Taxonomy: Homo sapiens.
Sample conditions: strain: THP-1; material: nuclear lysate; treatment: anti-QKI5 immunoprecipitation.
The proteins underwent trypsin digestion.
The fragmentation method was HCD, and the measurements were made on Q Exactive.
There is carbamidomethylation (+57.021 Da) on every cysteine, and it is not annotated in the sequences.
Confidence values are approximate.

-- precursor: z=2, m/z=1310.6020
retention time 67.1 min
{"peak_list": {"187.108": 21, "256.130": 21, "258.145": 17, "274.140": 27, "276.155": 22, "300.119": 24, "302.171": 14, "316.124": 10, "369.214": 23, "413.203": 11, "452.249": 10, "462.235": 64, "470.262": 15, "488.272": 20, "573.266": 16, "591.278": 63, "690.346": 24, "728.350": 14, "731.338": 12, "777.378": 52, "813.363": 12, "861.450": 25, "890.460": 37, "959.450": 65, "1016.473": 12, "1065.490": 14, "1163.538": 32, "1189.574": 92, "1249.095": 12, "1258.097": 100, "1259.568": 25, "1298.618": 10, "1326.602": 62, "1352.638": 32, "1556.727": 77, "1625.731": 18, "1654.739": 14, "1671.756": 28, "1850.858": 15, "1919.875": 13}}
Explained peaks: none made
Rank 1: no confident match